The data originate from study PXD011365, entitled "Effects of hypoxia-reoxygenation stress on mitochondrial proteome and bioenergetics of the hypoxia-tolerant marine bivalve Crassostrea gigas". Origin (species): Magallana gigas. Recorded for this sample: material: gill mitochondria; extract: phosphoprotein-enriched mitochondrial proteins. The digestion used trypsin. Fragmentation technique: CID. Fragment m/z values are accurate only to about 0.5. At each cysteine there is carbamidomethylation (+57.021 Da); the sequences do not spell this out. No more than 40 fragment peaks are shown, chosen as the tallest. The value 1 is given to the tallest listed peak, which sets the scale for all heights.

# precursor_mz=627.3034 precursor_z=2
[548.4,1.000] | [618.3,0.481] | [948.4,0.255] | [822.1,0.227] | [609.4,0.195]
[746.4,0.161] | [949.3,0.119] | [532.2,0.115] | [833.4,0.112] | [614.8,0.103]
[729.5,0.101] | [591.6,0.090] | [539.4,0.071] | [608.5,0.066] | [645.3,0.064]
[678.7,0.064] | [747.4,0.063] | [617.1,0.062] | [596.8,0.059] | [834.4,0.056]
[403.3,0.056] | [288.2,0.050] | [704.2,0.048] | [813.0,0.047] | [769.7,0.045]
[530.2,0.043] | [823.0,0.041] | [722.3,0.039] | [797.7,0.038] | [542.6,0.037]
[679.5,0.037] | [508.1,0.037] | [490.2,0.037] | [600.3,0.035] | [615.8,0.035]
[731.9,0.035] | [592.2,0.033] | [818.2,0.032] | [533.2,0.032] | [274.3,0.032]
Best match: ASFN(+0.98)STLEEVR
Est. probability: 95%
Chemical formula: C53H84N14O21
Precursor mass error: -1.0 ppm
Backbone bonds with an ion: 7 of 10
Order taken from the database: A1-S2, V10-R11
Peak identities: {"y2": 274.3, "b3-H2O": 288.2, "b5-H2O": 490.2, "b5": 508.1, "y4": 532.2, "y4 M+1": 533.2, "y9^2": 548.4, "b6-NH3": 592.2, "b6": 609.4, "precursor-H2O^2": 618.3, "y5": 645.3, "b7-H2O": 704.2, "b7": 722.3, "y6-NH3": 729.5, "y6": 746.4, "y6 M+1": 747.4, "y7": 833.4, "y8": 948.4, "y8 M+1": 949.3}